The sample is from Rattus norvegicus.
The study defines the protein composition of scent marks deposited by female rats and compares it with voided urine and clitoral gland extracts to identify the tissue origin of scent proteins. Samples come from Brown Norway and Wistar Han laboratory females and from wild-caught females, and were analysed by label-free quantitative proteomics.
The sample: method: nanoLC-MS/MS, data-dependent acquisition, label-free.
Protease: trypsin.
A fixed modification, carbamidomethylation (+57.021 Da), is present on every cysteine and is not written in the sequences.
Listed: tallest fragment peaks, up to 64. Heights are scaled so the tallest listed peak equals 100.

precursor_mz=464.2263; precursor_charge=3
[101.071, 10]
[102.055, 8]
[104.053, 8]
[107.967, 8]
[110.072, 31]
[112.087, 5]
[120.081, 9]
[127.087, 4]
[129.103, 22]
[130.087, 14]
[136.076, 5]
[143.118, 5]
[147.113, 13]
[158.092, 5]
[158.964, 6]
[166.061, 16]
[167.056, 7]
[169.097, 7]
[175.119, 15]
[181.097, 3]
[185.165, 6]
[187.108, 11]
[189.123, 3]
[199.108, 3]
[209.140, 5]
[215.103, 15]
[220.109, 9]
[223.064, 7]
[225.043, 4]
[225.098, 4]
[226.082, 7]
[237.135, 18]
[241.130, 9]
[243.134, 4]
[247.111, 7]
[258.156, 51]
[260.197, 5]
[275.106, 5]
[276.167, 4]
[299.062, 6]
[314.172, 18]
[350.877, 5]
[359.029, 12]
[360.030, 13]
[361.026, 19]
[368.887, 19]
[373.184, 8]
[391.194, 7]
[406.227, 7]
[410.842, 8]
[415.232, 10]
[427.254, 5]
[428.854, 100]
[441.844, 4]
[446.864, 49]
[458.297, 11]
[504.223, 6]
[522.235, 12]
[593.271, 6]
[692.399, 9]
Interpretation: VDVLENQAMDTR (confident)
Modified residues: none; Molecular formula: C56H95N17O22S; Error: +0.9 ppm; Matched intensity: 27%; Bonds covered: 8 of 11; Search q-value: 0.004
Peak labels: 175.119 [y1+], 276.167 [y2+], 391.194 [y3+], 522.235 [y4+], 593.271 [y5+], 215.103 [b2+], 314.172 [b3+], 427.254 [b4+], 158.092 [y1-NH3+], 258.156 [y2-H2O+], 373.184 [y3-H2O+], 504.223 [y4-H2O+], 187.108 [a2+], 101.071 [Imm-Q], 102.055 [Imm-E], 104.053 [Imm-M], 112.087 [Imm-R-NH3]